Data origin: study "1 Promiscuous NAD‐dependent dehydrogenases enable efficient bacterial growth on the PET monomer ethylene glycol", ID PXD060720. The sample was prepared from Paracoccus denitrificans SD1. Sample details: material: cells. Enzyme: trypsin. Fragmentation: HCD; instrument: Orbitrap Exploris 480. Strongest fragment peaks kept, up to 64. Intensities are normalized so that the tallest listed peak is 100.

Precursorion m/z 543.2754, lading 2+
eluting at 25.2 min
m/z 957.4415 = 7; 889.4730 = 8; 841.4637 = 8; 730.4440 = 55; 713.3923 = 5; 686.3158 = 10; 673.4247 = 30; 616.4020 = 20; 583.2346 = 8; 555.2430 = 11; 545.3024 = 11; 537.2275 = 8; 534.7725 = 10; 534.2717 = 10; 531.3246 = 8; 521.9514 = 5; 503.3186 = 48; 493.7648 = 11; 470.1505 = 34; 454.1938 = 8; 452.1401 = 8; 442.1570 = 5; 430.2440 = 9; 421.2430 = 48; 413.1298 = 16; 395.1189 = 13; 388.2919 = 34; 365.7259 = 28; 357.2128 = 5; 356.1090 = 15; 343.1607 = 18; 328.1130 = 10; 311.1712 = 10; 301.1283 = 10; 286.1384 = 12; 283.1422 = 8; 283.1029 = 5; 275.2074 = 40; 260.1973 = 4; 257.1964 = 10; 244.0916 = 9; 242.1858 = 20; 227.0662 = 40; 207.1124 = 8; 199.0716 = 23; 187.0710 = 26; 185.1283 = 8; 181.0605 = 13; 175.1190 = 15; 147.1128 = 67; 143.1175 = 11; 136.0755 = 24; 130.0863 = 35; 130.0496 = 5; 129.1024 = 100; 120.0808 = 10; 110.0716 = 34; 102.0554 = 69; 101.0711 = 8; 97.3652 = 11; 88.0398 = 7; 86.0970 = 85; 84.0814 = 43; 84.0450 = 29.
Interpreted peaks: y1 (147.1128) | y2 (275.2074) | y3 (388.2919) | y4 (503.3186) | y5 (616.4020) | y6 (673.4247) | y7 (730.4440) | y7++ (365.7259) | y8++ (430.2440) | b2 (227.0662) | b3 (356.1090) | b4 (413.1298) | b5 (470.1505) | b6 (583.2346) | y1-H2O (129.1024) | y1-NH3 (130.0863) | y2-H2O (257.1964) | y7-NH3++ (357.2128) | y8-H2O++ (421.2430) | b4-H2O (395.1189) | b5-H2O (452.1401) | a1 (84.0450) | a2 (199.0716) | a3 (328.1130) | a5 (442.1570) | a6 (555.2430) | p-H2O++ (534.2717) | int EG (187.0710) | int LK (242.1858) | int EGG (244.0916) | int GID (286.1384) | int GGID (343.1607) | immonium K-NH3 (84.0814) | immonium L/I (86.0970) | immonium D (88.0398) | immonium Q (101.0711) | immonium E (102.0554) | p-H2O++ iso1 (534.7725)
Candidate sequences:
  (pyro)-QDEGGIDLKK (99%)
Modifications: cyclisation to pyroglutamate on the N-terminus | Formula: C46H76N12O18 | Error: -3.5 ppm | Explained intensity: 80% | Backbone bonds with an ion: 8 of 9 | Protein: Succinate dehydrogenase flavoprotein subunit (sdhA, Q59661) | Residues: 583-592 | Protein's organism: Paracoccus denitrificans | Precursor neutral mass: 1084.536 Da